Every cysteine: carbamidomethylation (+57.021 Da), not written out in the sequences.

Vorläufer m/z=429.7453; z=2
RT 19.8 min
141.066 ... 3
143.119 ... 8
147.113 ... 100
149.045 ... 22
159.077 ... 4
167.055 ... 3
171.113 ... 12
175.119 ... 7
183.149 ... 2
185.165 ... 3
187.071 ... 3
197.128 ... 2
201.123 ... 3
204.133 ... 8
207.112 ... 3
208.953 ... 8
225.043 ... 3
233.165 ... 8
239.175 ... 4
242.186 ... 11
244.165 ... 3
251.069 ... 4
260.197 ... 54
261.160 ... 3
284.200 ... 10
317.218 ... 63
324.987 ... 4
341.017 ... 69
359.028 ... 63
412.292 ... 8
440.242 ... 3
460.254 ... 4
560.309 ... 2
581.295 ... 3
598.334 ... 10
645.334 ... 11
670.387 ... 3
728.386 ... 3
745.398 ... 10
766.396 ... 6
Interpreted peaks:
147.113  y1
598.334  y5
745.398  y6
261.160  b2
581.295  y5-NH3
728.386  y6-NH3
233.165  a2
First choice: IFTVNHK (confidence 60%)
Observed mass: 857.476 Da

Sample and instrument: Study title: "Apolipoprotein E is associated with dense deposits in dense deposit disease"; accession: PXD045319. Sample from Homo sapiens. Sample details: material: laser-microdissected glomeruli (FFPE kidney biopsy); clinical group: C3 glomerulonephritis. Protein digestion was performed with trypsin.